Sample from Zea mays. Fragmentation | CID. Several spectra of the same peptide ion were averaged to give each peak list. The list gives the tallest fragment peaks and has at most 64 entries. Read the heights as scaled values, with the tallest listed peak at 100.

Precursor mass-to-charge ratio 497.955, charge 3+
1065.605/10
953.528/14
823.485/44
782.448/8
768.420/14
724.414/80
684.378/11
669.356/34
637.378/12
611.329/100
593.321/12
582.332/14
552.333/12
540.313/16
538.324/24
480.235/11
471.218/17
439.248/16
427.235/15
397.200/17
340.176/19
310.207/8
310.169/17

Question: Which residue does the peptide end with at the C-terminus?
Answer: The residue is lysine (K).

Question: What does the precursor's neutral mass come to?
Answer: Computed: 1490.843 Da. Method: (m/z − 1.00728) × 3.

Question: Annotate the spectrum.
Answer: 310.169 -> y2 +YK, 397.200 -> y3 +S, 611.329 -> y5 +LT, 724.414 -> y6 +L, 823.485 -> y7 +V, 1065.605 -> y9 +LE, 427.235 -> b4, 540.313 -> b5 +L, 669.356 -> b6 +E, 768.420 -> b7 +V, 480.235 -> y4-H2O, 593.321 -> y5-H2O, 340.176 -> int(PLE), 439.248 -> int(PLEV), 471.218 -> int(MPLE), 552.333 -> int(PLEVL)

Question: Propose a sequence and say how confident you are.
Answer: VVMPLEVLLTSYK
P(correct): 99%

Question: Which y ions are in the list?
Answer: y2, y3, y5, y6, y7 and y9.

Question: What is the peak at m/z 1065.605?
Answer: The peak at m/z 1065.605 is y9: the last 9 residues (LEVLLTSYK), charge 1+.

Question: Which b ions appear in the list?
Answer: b4, b5, b6 and b7.

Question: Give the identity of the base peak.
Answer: The ion at m/z 611.329 is y5, corresponding to the last 5 residues (LTSYK), charge 1+.